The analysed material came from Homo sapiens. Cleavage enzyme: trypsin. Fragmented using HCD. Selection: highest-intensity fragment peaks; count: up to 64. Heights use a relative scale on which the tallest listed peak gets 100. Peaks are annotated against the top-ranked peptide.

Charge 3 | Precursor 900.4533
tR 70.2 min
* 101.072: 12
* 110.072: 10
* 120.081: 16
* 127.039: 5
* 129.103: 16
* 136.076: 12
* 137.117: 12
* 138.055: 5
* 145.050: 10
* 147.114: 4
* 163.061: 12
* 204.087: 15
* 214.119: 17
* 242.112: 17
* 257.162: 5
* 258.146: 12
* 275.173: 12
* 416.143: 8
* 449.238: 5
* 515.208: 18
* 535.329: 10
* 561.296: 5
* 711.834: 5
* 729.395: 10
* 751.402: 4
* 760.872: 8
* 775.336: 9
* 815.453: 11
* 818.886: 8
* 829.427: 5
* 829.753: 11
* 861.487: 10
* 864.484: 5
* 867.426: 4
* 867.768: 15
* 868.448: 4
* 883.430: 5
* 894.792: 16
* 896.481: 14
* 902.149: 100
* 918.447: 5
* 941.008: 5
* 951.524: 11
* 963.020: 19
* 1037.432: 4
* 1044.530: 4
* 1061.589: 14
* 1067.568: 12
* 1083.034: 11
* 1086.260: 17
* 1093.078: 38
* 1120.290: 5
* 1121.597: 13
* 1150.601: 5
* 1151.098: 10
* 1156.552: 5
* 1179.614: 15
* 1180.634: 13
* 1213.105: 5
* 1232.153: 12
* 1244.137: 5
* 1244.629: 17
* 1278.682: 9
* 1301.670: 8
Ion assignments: {"y1 +K": 147.11, "y2 +Q": 275.17, "y4 +FI": 535.33, "y6 +TD": 751.40, "y7 +L": 864.48, "y8 +S": 951.52, "y10 +DI": 1179.61, "y11 +V": 1278.68, "y16^2": 963.02, "y17^2 +Y": 1044.53, "y18^2 +P": 1093.08, "y19^2 +D": 1150.60, "b2 +VN": 214.12, "b5 +GED": 515.21, "b7 +PY": 775.34, "b13^2": 760.87, "b16^2 +DIS": 918.45, "b19^2 +LTD": 1083.03, "b20^2 +F": 1156.55, "b21^2 +I": 1213.11, "y1-H2O": 129.10, "y2-H2O": 257.16, "y2-NH3": 258.15, "precursor-NH3^3": 894.79, "int. NGED": 416.14, "imm. Q": 101.07, "imm. H": 110.07, "imm. F": 120.08, "imm. Y": 136.08, "y19^2 iso1": 1151.10}
Top candidate: VNGEDPYPHKFHVDISLTDFIQK
How sure: 99%
Formula: C124H183N31O37; Calculated monoisotopic mass: 2698.3391 Da; Error: -0.4 ppm; Intensity explained: 45%; Cleavages seen: 14 of 22; Source protein: Lysine--tRNA ligase (KARS1, Q15046); Protein positions: 89-111; Species: Homo sapiens; Precursor neutral mass: 2698.338 Da